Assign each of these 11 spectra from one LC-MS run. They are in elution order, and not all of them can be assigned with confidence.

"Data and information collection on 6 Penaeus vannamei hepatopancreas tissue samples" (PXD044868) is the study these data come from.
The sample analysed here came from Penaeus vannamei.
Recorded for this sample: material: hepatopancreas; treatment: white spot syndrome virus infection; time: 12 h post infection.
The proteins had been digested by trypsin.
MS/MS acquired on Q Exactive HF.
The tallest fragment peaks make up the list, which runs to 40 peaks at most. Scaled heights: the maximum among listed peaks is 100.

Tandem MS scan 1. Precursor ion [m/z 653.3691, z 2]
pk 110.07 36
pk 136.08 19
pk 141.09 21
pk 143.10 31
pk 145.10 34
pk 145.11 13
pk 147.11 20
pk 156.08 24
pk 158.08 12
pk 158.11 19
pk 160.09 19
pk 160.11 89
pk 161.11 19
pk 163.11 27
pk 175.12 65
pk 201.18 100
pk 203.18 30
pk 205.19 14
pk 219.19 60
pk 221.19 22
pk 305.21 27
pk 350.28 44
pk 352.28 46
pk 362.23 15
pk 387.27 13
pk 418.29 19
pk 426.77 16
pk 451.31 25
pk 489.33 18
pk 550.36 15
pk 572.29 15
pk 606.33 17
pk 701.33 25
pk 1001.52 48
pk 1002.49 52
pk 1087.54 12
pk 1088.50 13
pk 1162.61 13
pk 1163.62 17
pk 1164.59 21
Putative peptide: none found

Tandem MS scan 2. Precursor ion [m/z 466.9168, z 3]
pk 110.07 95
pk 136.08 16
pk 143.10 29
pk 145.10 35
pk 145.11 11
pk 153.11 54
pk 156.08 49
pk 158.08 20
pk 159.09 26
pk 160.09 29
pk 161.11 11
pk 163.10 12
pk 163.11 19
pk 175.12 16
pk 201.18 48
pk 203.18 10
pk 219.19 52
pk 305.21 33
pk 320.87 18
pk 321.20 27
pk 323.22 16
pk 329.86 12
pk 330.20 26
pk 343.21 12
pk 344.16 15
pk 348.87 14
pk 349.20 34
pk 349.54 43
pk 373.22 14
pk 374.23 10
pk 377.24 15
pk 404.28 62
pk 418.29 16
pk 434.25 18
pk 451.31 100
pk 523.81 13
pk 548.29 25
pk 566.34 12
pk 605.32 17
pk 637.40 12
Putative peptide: unknown

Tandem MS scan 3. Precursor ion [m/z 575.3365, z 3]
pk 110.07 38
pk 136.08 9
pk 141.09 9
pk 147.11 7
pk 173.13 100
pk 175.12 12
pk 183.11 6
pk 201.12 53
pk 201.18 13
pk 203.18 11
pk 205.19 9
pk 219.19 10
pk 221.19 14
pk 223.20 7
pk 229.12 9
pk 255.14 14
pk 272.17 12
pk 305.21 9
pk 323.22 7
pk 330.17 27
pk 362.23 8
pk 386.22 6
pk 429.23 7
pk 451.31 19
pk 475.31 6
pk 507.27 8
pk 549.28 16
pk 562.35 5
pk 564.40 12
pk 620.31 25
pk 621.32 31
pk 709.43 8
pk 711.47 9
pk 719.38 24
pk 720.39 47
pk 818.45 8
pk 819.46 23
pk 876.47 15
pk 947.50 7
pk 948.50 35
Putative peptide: [iTRAQ8plex]-GSLEGQHFLK[iTRAQ8plex] - 85%
Chemical formula: C64[13C]14H126N20[15N]2O21; Monoisotopic mass: 1722.9878 Da; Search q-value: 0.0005; Order taken from the database: S2-L3, E4-Q6
Explained peaks:
| m/z | ion |
|---|---|
| 451.31 | y1 +K[iTRAQ8plex] |
| 564.40 | y2 +L |
| 711.47 | y3 +F |
| 362.23 | b1 +[iTRAQ8plex]-G |
| 562.35 | b3 +SL |
| 876.47 | b6 +EGQ |
| 507.27 | b7++ +H |
| 110.07 | imm. H |
| 305.21 | tag ion |

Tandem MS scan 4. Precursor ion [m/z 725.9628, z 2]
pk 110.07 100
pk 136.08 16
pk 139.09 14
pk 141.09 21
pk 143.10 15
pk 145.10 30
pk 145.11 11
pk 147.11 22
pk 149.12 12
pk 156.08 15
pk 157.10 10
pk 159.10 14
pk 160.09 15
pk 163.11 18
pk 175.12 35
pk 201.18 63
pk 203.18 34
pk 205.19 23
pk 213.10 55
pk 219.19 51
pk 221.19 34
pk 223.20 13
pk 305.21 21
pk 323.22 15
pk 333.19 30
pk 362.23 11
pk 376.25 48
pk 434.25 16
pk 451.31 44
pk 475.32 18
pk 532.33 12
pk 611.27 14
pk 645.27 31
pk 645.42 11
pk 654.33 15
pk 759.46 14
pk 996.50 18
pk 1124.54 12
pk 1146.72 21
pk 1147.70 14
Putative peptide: [iTRAQ8plex]-AVGLNIQK[iTRAQ8plex] - 80%
Explained peaks:
| m/z | ion |
|---|---|
| 451.31 | y1 +K[iTRAQ8plex] |
| 376.25 | b1 +[iTRAQ8plex]-A |
| 475.32 | b2 +V |
| 532.33 | b3 +G |
| 645.42 | b4 +L |
| 759.46 | b5 +N |
| 305.21 | tag ion |

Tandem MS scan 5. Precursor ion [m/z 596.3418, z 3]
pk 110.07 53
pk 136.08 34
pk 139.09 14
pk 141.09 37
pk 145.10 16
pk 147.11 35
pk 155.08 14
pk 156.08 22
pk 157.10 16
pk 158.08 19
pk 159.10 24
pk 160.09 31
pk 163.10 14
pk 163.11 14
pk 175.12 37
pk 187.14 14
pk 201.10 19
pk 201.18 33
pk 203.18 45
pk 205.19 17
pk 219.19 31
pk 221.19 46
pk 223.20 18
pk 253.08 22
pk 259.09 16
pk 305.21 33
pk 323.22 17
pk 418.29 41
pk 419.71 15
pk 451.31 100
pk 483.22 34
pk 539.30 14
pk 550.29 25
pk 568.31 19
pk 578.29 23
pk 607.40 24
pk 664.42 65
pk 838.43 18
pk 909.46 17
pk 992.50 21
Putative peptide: [iTRAQ8plex]-LTM[Oxidation]DGATLGGVK[iTRAQ8plex] - 99%
Chemical formula: C63[13C]14H135N19[15N]2O24S; Monoisotopic mass: 1786.0120 Da; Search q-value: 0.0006; Order taken from the database: T2-G5, T7-L8, G10-V11
Explained peaks:
| m/z | ion |
|---|---|
| 451.31 | y1 +K[iTRAQ8plex] |
| 607.40 | y3 +GV |
| 664.42 | y4 +G |
| 418.29 | b1 +[iTRAQ8plex]-L |
| 838.43 | b5 |
| 909.46 | b6 +A |
| 992.50 | b7-H2O |
| 305.21 | tag ion |

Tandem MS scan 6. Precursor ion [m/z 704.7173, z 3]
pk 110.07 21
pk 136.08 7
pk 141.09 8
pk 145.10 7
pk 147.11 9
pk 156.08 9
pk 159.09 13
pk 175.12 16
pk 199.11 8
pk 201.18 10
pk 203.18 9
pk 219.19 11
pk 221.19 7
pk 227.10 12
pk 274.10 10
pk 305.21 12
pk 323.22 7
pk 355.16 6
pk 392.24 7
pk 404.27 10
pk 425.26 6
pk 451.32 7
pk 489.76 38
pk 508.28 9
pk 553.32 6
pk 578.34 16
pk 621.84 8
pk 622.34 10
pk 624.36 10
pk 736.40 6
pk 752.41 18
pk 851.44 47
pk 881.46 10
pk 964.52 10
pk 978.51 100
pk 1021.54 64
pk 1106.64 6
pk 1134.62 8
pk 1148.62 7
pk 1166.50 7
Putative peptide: [iTRAQ8plex]-SSVTGDLGIPEQAQHIR - 99%
Chemical formula: C83[13C]7H150N27[15N]O30; Monoisotopic mass: 2111.1278 Da; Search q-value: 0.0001; Order taken from the database: S2-V3, T4-G5, H15-I16
Explained peaks:
| m/z | ion |
|---|---|
| 175.12 | y1 +R |
| 425.26 | y3 +HI |
| 553.32 | y4 +Q |
| 624.36 | y5 +A |
| 752.41 | y6 +Q |
| 881.46 | y7 +E |
| 978.51 | y8 +P |
| 489.76 | y8++ |
| 1148.62 | y10 +GI |
| 392.24 | b1 +[iTRAQ8plex]-S |
| 578.34 | b3 +SV |
| 736.40 | b5 +TG |
| 851.44 | b6 +D |
| 964.52 | b7 +L |
| 1021.54 | b8 +G |
| 1134.62 | b9 +I |
| 622.34 | y11-H2O++ |
| 1106.64 | a9 |
| 199.11 | internal-PE-CO |
| 227.10 | internal-PE |
| 274.10 | internal-TGD |
| 355.16 | internal-PEQ |
| 110.07 | imm. H |

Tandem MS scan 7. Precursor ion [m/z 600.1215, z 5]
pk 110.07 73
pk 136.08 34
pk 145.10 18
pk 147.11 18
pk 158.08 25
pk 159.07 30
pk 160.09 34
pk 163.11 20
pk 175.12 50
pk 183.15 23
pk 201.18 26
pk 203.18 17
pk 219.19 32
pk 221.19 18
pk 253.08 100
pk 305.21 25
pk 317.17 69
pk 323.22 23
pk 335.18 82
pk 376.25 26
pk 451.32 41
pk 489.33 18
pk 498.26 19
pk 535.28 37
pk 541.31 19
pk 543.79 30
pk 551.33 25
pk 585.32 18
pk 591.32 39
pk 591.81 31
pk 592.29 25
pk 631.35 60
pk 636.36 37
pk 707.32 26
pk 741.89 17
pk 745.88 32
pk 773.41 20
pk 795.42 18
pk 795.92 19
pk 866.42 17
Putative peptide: [iTRAQ8plex]-ALVDDHNQPIVNN[Deamidated]FRPPQPLNHR - 80%; alternatively [iTRAQ8plex]-ALVDDHNQPIVN[Deamidated]NFRPPQPLNHR - 5%
Explained peaks for the first candidate:
| m/z | ion |
|---|---|
| 175.12 | y1 +R |
| 636.36 | y5 |
| 631.35 | y10++ |
| 745.88 | y12++ +NN[Deamidated] |
| 795.42 | y13++ +V |
| 376.25 | b1 +[iTRAQ8plex]-A |
| 489.33 | b2 +L |
| 535.28 | b7++ |
| 110.07 | imm. H |
| 795.92 | y13++ iso1 |

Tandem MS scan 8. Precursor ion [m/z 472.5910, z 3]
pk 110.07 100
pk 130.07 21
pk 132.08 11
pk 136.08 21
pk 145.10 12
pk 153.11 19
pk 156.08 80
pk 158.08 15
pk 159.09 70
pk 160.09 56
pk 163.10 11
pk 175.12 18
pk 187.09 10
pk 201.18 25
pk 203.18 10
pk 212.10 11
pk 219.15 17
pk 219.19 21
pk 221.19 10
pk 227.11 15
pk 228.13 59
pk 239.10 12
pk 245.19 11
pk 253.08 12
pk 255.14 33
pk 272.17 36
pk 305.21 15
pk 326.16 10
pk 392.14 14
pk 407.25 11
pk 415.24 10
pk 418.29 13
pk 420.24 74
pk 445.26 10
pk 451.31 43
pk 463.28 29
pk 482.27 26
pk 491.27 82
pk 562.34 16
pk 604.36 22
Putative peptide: [iTRAQ8plex]-DALSGWGAVVH - 99%
Chemical formula: C57[13C]7H98N17[15N]O18; Monoisotopic mass: 1414.7512 Da; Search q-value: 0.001; Order taken from the database: S4-W6, G7-V9
Explained peaks:
| m/z | ion |
|---|---|
| 156.08 | y1 +H |
| 255.14 | y2 +V |
| 482.27 | y5 +GAV |
| 420.24 | b1 +[iTRAQ8plex]-D |
| 491.27 | b2 +A |
| 604.36 | b3 +L |
| 463.28 | a2 |
| 228.13 | internal-GAV |
| 110.07 | imm. H |
| 159.09 | imm. W |

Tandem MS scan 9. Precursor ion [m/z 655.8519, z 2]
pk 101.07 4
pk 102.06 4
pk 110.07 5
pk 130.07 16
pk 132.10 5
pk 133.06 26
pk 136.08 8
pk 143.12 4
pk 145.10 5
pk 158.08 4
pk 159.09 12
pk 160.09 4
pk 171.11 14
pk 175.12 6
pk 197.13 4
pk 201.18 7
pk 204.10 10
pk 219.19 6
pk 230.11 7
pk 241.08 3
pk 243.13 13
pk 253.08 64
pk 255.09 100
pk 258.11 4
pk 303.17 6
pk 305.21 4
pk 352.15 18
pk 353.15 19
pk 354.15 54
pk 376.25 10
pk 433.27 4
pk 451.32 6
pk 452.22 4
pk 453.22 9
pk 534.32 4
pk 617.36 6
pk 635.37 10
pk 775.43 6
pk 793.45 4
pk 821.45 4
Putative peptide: [iTRAQ8plex]-AGTTWTQEL - 85%
Chemical formula: C51[13C]7H91N14[15N]O19; Monoisotopic mass: 1309.6821 Da; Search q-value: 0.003; Order taken from the database: T6-E8
Explained peaks:
| m/z | ion |
|---|---|
| 132.10 | y1 +L |
| 376.25 | b1 +[iTRAQ8plex]-A |
| 433.27 | b2 +G |
| 534.32 | b3 +T |
| 635.37 | b4 +T |
| 821.45 | b5 +W |
| 243.13 | y2-H2O |
| 617.36 | b4-H2O |
| 793.45 | a5 |
| 101.07 | imm. Q |
| 102.06 | imm. E |
| 159.09 | imm. W |

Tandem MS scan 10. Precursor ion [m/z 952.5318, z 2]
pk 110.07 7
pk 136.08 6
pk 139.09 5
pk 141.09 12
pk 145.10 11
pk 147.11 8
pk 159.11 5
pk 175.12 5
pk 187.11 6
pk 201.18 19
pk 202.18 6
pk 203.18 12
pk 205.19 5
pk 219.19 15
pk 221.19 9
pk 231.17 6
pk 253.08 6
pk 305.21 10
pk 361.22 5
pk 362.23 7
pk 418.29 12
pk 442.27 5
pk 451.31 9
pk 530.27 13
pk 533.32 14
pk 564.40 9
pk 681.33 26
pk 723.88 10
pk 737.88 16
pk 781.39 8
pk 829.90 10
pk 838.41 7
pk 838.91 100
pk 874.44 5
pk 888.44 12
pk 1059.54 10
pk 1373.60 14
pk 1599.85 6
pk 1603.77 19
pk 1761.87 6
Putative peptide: [iTRAQ8plex]-LDSLSGANYDK[iTRAQ8plex]L - 55%; alternatively [iTRAQ8plex]-IDVENGGAERLATVR - 15%
Explained peaks for the first candidate:
| m/z | ion |
|---|---|
| 564.40 | y2 +K[iTRAQ8plex]L |
| 418.29 | b1 +[iTRAQ8plex]-L |
| 533.32 | b2 +D |
| 136.08 | imm. Y |

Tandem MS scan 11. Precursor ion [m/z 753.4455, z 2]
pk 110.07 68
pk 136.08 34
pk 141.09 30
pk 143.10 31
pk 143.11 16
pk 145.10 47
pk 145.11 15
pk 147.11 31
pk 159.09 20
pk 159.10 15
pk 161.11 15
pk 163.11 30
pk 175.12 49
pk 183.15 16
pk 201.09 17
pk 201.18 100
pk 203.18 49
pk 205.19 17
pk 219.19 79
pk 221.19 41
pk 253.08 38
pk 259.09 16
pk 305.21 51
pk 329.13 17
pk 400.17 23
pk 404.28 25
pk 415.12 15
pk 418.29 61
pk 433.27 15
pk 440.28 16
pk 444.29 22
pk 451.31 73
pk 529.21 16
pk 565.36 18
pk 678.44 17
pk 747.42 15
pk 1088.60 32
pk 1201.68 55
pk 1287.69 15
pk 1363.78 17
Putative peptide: [iTRAQ8plex]-LTEALTEGVLR - 50%
Explained peaks:
| m/z | ion |
|---|---|
| 175.12 | y1 +R |
| 444.29 | y4 +GVL |
| 1088.60 | y10 |
| 418.29 | b1 +[iTRAQ8plex]-L |